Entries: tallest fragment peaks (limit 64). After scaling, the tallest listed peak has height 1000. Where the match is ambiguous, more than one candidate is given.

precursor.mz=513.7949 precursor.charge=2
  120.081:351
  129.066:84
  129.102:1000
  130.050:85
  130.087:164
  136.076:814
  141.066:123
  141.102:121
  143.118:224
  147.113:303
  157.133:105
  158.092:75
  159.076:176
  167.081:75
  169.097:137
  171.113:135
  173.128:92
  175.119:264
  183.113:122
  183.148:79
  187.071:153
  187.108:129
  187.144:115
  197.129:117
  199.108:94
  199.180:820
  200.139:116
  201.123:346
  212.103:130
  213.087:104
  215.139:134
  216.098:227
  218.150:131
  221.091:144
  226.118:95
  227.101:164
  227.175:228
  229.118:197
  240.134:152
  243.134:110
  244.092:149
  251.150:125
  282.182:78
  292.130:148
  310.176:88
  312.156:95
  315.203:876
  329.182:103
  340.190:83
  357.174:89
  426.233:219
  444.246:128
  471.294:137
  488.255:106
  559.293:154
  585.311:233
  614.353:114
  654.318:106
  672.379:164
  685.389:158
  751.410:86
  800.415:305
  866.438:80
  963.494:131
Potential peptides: {"ILDAGIEPAK": "secure"}
Elemental formula: C46H79N11O15; Calculated monoisotopic mass: 1025.5757 Da; Protein match: Catalase-peroxidase (katG, A0A177E2R1); Location: 474-483
Matched peaks: y1 147.113, y2 218.150, y3 315.203, y4 444.246, y6 614.353, y7 685.389, y8 800.415, b2 227.175, y1-H2O 129.102, y1-NH3 130.087, y2-H2O 200.139, y2-NH3 201.123, y4-H2O 426.233, a2 199.180, internal DAG 244.092, internal LDAG 357.174

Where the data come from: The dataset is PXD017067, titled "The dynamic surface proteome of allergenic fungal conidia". Live conidia washed in ammonium bicarbonate, shaved with trypsin for 5 min, filtered and dried; secreted proteins purified by C4 SPE and digested. Nano-RSLC C18 reversed-phase, Q Exactive Plus/HF, positive mode, Top10 DDA with HCD. Sample details: organism: Alternaria alternata; material: resting conidia. The protein sample was treated with trypsin for digestion.